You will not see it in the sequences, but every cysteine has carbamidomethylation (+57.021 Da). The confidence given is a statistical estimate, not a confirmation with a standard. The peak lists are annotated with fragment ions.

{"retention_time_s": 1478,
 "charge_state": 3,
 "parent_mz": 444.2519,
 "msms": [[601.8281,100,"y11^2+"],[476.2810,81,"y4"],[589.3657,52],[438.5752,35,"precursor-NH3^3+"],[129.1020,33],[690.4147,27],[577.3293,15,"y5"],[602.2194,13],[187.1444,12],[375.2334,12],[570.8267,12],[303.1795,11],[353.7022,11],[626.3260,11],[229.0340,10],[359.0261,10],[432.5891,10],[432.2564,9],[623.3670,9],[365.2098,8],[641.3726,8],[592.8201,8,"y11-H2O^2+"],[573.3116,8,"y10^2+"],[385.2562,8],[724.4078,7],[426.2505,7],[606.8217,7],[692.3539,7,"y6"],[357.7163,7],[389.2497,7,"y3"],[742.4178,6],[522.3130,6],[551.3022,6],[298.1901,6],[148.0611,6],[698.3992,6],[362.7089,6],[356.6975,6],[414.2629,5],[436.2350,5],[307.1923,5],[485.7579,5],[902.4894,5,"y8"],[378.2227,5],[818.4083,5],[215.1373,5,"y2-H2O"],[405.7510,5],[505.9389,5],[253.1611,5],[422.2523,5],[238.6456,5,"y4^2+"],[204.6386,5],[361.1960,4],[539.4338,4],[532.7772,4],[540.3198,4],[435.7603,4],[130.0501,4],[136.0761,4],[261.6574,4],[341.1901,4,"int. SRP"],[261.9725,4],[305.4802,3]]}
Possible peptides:
1) KGSRPIDTSRLT, confident
Intensity explained: 39%
Bonds covered: 7 of 11
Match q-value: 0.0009
Neutral mass: 1329.734 Da
Further peaks fit a co-eluting peptide: KRAPSTTLTLRS (3+, m/z 444.26): y3 375.2334, b5 540.3198, y5 589.3657, b6 641.3726, y6 690.4147, b7 742.4178

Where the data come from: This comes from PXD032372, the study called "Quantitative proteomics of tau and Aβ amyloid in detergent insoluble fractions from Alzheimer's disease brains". The analysed material came from Homo sapiens. Sample details: material: frontal cortex; clinical group: Alzheimer's disease. Digested with Lys-N. Mass spectrometer: Orbitrap Eclipse. Fragmentation method: HCD.